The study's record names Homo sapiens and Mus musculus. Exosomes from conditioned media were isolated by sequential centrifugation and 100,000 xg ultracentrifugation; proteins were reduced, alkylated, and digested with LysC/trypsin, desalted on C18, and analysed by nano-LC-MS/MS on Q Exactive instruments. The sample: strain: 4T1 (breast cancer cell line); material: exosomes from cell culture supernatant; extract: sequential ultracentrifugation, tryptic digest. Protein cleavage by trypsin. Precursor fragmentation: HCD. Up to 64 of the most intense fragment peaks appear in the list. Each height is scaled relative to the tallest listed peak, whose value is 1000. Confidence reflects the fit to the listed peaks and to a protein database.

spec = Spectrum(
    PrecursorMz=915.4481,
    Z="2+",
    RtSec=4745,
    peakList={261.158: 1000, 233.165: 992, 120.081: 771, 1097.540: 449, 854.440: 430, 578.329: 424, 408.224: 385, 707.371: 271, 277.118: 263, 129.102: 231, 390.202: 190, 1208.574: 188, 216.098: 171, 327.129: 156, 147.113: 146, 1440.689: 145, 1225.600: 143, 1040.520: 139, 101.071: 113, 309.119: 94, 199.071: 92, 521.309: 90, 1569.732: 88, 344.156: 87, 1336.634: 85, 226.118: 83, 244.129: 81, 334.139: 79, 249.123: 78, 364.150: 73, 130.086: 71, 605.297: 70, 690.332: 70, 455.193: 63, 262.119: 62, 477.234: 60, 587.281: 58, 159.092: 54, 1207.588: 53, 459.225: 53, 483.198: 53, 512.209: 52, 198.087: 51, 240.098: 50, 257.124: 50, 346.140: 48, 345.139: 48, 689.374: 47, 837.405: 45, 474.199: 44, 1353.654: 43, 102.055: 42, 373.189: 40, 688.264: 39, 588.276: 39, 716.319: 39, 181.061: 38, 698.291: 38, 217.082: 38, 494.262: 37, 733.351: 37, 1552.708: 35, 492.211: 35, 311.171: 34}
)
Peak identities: 147.113 [y(1)], 408.224 [y(3)], 521.309 [y(4)], 578.329 [y(5)], 707.371 [y(6)], 854.440 [y(7)], 1040.520 [y(8)], 1097.540 [y(9)], 1225.600 [y(10)], 1353.654 [y(11)], 1440.689 [y(12)], 261.158 [b(2)], 390.202 [b(3)], 477.234 [b(4)], 605.297 [b(5)], 733.351 [b(6)], 1569.732 [b(13)], 129.102 [y(1)-H2O], 130.086 [y(1)-NH3], 244.129 [y(2)-NH3], 1207.588 [y(10)-H2O], 1208.574 [y(10)-NH3], 1336.634 [y(11)-NH3], 459.225 [b(4)-H2O], 587.281 [b(5)-H2O], 716.319 [b(6)-NH3], 1552.708 [b(13)-NH3], 233.165 [a(2)], 198.087 [int SQ-H2O], 199.071 [int ES-H2O], 216.098 [int SQ], 217.082 [int ES], 249.123 [int FE-CO], 257.124 [int QQ], 262.119 [int FN], 277.118 [int FE], 327.129 [int ESQ-H2O], 334.139 [int FEG], 344.156 [int SQQ], 345.139 [int ESQ], 346.140 [int FES-H2O], 364.150 [int FES], 492.211 [int FESQ], 101.071 [immonium Q], 102.055 [immonium E], 120.081 [immonium F], 159.092 [immonium W]
What it could be:
  LFESQQGWFEGLFNK (0.99)
Mods: none
Chemical formula: C87H120N20O24
Theoretical neutral mass: 1828.8784 Da
Precursor mass error: +1.8 ppm
Matched intensity: 91%
Backbone bonds with an ion: 13 of 14
Observed mass: 1828.882 Da